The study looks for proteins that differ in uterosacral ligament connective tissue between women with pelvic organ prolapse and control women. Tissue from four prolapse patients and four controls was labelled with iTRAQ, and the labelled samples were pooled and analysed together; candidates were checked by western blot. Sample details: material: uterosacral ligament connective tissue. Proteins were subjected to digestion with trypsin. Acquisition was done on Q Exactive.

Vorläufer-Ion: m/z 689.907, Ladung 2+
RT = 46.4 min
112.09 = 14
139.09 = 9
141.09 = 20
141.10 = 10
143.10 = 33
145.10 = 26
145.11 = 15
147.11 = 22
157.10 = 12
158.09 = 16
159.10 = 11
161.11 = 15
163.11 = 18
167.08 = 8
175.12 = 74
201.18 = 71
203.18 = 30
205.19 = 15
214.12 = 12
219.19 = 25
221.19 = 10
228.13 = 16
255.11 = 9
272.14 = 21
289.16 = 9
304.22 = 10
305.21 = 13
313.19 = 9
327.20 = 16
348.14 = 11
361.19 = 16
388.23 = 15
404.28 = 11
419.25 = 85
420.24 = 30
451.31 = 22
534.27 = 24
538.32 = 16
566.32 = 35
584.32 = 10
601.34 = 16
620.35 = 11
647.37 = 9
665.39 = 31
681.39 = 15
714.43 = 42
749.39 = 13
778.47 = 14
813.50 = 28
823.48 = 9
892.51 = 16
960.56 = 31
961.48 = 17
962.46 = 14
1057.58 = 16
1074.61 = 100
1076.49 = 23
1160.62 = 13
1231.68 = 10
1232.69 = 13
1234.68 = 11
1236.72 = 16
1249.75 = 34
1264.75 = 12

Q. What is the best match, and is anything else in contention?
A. (+304.21)-NFVINVVNR
Confidence in the match: 99%

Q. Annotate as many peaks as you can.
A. imm. R-NH3 = 112.09, y1-NH3 = 158.09, y1 = 175.12, y2-NH3 = 272.14, y2 = 289.16, int(NVV) = 313.19, int(VIN) = 327.20, y3 = 388.23, b1 = 419.25, a2 = 538.32, b2 = 566.32, y5-NH3 = 584.32, y5 = 601.34, b3 = 665.39, precursor-NH3²⁺ = 681.39, y6 = 714.43, b4 = 778.47, y7 = 813.50, b5 = 892.51, y8 = 960.56

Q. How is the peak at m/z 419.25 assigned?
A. Peak at m/z 419.25, assigned b1: the first residue (N), charge 1+.

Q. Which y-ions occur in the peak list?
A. y1, y2, y3, y5, y6, y7 and y8.

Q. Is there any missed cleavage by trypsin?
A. No.